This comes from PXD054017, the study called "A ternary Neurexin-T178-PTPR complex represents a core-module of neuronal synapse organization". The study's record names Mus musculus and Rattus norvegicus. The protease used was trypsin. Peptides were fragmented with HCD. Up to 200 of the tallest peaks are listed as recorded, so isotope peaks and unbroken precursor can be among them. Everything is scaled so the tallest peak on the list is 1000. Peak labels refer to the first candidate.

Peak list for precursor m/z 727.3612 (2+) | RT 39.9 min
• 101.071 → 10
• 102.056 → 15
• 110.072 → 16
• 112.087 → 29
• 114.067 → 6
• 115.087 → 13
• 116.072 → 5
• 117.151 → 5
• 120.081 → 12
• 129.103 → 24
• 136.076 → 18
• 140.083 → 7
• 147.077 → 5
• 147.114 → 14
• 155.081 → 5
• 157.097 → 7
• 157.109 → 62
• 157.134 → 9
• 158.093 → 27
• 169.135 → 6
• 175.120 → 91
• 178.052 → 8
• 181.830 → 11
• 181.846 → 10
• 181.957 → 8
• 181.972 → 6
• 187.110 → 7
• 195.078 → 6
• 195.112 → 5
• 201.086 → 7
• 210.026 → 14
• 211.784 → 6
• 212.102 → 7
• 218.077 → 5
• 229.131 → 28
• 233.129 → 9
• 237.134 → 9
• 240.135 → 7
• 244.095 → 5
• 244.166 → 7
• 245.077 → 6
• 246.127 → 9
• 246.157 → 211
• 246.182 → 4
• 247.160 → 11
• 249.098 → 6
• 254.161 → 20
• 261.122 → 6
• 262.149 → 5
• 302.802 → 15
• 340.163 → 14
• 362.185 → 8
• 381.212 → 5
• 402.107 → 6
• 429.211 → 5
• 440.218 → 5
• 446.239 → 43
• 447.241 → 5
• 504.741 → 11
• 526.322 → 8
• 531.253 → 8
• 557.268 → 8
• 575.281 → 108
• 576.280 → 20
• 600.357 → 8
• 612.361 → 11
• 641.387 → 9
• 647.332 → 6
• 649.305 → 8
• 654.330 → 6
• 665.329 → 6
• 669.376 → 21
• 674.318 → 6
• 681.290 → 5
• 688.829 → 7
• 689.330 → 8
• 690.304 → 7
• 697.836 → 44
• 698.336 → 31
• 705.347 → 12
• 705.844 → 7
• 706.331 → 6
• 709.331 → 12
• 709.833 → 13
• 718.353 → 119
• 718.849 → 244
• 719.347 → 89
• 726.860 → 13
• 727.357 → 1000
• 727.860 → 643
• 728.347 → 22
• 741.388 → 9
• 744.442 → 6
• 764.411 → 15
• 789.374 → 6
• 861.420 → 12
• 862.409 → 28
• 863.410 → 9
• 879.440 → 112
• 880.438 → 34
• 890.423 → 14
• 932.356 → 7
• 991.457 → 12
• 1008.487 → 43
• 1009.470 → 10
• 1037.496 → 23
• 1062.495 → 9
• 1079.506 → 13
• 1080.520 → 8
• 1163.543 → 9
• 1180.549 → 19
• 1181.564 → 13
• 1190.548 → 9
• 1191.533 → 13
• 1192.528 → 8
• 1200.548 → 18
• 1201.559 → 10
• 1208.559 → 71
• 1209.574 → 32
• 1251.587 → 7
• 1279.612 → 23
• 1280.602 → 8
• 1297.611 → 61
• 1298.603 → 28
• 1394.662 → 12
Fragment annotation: Imm-E = 102.056; Imm-R-17 = 112.087; Imm-F = 120.081; Imm-Y = 136.076; y1-18 = 157.109; y1-17 = 158.093; y1 = 175.120; internal EA = 201.086; y2-17 = 229.131; internal PY-28 = 233.129; b2-17 = 237.134; internal DE = 245.077; y2 = 246.157; y2 isotope = 247.160; b2 = 254.161; internal PY = 261.122; y4-17 = 429.211; b7^2 = 440.218; y4 = 446.239; y4 isotope = 447.241; b8^2 = 504.741; b9-18^2 = 531.253; y5-18 = 557.268; y5 = 575.281; y5 isotope = 576.280; b5-18 = 647.332; y11^2 = 649.305; b5 = 665.329; y6 = 690.304; parent-18^2 = 718.353; parent-17^2 = 718.849; parent-17^2 isotope = 719.347; parent^2 = 727.357; parent^2 isotope = 727.860; b6 = 764.411; y7 = 789.374; b7-18 = 861.420; b7-17 = 862.409; b7-17 isotope = 863.410; b7 = 879.440; b7 isotope = 880.438; y8 = 890.423; b8-17 = 991.457; b8 = 1008.487; y9 = 1037.496; b9-17 = 1062.495; b9 = 1079.506; b10-18 = 1190.548; b10-17 = 1191.533; b10-17 isotope = 1192.528; y10 = 1200.548; y10 isotope = 1201.559; b10 = 1208.559; b11 = 1279.612; y11 = 1297.611; y11 isotope = 1298.603
Peptide matches:
  RPYFTVDEAEAR, probability 0.99
Elemental formula: C64H96N18O21
Share of listed intensity explained: 83%
Bond coverage: 11 of 11
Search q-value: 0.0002
Precursor neutral mass: 1452.708 Da
Order not shown by the fragments: none